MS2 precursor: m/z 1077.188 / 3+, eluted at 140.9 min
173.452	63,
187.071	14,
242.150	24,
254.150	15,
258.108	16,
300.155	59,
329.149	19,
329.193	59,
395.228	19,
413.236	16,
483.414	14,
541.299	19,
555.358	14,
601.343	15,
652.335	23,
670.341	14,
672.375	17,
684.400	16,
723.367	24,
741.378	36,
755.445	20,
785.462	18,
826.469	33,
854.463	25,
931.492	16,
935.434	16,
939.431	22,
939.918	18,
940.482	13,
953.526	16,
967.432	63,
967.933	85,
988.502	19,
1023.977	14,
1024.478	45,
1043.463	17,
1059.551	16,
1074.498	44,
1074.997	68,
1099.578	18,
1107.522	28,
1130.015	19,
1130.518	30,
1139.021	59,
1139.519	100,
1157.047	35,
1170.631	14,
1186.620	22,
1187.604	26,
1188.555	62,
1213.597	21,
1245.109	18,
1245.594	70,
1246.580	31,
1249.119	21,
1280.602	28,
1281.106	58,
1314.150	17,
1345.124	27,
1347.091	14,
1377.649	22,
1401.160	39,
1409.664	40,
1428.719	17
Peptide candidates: {"EGIIQEALVETIGC[+58.0055]SGM[+15.9949]THSAAMAAEILPGR": 0.90}
Explained peaks: b2 = 187.071, internal IQ = 242.150, internal QE = 258.108, b3 = 300.155, y3 = 329.193, b4-H2O = 395.228, b4 = 413.236, b5 = 541.299, y5 = 555.358, b6-H2O = 652.335, b6 = 670.341, y6 = 684.400, b7-H2O = 723.367, b7 = 741.378, y7 = 755.445, y8 = 826.469, b8 = 854.463, y19-CH4SO^2+ = 935.434, y9-NH3 = 940.482, b9 = 953.526, y19^2+ = 967.432, y19^2+ 13C = 967.933, y20^2+ = 1023.977, y21^2+ = 1074.498, y21^2+ 13C = 1074.997, y11 = 1099.578, y22-H2O^2+ = 1130.015, y22-NH3^2+ = 1130.518, y22^2+ = 1139.021, y22^2+ 13C = 1139.519, y12 = 1186.620, y23^2+ = 1188.555, y24^2+ = 1245.109, y25^2+ = 1280.602, y25^2+ 13C = 1281.106, y26^2+ = 1345.124

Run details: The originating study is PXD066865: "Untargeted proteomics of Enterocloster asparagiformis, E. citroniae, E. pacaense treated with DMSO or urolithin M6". The sample: material: cell lysate; treatment: vehicle (DMSO); time: 4 h. The digesting enzyme was trypsin. The measurements were made on Orbitrap Fusion.